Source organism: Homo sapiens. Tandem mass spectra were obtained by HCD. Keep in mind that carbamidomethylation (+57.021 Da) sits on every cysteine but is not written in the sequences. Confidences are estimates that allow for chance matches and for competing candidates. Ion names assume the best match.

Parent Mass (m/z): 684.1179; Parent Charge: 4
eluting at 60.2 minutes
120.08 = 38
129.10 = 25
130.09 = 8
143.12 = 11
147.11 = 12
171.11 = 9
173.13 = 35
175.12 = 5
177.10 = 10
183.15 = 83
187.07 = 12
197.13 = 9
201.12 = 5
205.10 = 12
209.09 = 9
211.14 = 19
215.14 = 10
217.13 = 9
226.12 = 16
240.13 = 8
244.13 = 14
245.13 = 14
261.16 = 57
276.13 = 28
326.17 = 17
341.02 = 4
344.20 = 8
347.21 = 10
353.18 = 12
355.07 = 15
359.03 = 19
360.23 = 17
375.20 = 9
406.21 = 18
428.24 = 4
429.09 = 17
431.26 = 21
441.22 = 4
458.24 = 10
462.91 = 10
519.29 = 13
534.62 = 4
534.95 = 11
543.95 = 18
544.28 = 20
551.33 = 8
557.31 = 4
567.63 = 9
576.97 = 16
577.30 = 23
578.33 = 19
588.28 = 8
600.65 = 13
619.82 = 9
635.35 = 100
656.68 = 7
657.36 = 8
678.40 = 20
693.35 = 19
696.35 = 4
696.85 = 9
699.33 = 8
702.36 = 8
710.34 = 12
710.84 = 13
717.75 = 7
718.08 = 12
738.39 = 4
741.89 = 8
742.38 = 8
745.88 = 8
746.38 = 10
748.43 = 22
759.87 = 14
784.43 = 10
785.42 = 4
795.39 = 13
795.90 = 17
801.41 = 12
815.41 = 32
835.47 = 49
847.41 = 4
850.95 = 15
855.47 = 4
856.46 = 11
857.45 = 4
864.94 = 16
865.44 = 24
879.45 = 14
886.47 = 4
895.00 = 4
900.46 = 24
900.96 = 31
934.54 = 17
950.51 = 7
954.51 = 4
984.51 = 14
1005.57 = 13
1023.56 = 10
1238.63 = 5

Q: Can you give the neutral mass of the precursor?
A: Evaluating 4 × (m/z − 1.00728) gives 2732.442 Da.

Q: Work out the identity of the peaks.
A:
ion	m/z
y1 +K	147.11
y2 +N	261.16
y3 +V	360.23
y4 +A	431.26
y5 +F	578.33
y6 +G	635.35
y7 +I	748.43
y8 +S	835.47
y9 +V	934.54
y10 +A	1005.57
y16^2	895.00
y21^3	784.43
b2 +PI	211.14
b3 +D	326.17
b7	699.33
b11	1238.63
b11^2	619.82
b12^2 +F	693.35
b14^2 +PF	815.41
b14^3	543.95
b15^2 +V	864.94
b15^3	576.97
b16^2 +A	900.46
b16^3	600.65
y1-H2O	129.10
y1-NH3	130.09
y2-NH3	244.13
b18-H2O^2	984.51
a2	183.15
internal-VA-CO	143.12
internal-VA	171.11
internal-SI-CO	173.13
internal-GF-CO	177.10
internal-SI	201.12
internal-GF	205.10
internal-FP-CO	217.13
internal-FP	245.13
internal-GFA	276.13
internal-PFV	344.20
internal-GFAV	375.20
F immonium	120.08
b14^3+i	544.28
b15^3+i	577.30
b15^2+i	865.44
b16^2+i	900.96

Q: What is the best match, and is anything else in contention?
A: PIDGTTNFVHRFPFVAVSIGFAVNK
Match confidence: very high, 99%